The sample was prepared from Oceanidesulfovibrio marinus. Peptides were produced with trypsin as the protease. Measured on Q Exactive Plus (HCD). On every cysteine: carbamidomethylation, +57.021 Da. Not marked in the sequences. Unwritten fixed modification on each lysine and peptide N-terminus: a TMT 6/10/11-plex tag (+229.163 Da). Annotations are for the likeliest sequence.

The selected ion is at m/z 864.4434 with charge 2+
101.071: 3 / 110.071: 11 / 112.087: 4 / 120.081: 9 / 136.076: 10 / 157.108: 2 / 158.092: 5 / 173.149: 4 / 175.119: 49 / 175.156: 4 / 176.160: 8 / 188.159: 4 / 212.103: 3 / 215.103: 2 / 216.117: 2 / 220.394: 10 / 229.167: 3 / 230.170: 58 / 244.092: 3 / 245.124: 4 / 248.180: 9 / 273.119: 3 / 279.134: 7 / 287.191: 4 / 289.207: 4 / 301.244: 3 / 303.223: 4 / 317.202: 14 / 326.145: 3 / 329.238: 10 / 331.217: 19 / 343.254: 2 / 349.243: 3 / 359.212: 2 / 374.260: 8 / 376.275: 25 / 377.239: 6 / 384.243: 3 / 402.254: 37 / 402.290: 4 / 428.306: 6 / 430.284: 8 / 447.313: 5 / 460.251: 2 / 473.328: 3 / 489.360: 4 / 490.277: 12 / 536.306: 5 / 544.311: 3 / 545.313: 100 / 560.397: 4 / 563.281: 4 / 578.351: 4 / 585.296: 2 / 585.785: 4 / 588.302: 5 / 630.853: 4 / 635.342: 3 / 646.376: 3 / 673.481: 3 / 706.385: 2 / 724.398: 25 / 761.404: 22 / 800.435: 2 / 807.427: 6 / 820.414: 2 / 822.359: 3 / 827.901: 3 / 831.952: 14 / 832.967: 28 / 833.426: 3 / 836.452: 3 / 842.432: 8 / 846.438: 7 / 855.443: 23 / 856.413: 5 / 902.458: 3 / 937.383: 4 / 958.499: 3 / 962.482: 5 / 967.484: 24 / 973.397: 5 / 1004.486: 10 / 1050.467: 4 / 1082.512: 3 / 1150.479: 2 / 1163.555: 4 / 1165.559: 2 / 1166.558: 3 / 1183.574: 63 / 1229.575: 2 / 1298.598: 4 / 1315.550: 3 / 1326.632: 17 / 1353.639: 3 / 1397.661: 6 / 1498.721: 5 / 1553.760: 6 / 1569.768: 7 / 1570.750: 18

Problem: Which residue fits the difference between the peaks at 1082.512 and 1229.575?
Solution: The interval measures 147.063 and matches phenylalanine (F), residue mass 147.068.

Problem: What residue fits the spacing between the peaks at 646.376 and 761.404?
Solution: The difference is 115.028, which corresponds to aspartate (D), residue mass 115.027.

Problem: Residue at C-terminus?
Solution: R, arginine.

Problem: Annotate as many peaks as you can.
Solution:
175.119  y(1)+ +R
724.398  y(6)+
967.484  y(9)+ +GAD
1082.512  y(10)+ +D
1229.575  y(11)+ +F
1326.632  y(12)+ +P
1397.661  y(13)+ +A
331.217  b(1)+ +T
402.254  b(2)+ +A
646.376  b(4)+ +PF
761.404  b(5)+ +D
1004.486  b(8)+ +GAD
1353.639  b(11)+ +TTF
1553.760  b(13)+ +LS
157.108  y(1)-H2O+
158.092  y(1)-NH3+
245.124  y(2)-NH3+
706.385  y(6)-H2O+
384.243  b(2)-H2O+
303.223  a(1)+
374.260  a(2)+
855.443  precursor-H2O++
244.092  int(DGA)
112.087  imm. R-NH3
120.081  imm. F
230.170  intact tag

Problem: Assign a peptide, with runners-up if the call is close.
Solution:
* TAPFDGADTTFLSR, near certain

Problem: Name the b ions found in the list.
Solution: b1, b2, b4, b5, b8, b11 and b13.

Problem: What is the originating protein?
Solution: Polysaccharide deacetylase family protein (E8L03_01675, A0ABX6NAU1), residues 99 to 112; the same sequence is also encoded elsewhere (other genes: 1).

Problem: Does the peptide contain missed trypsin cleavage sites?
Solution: Count: 0.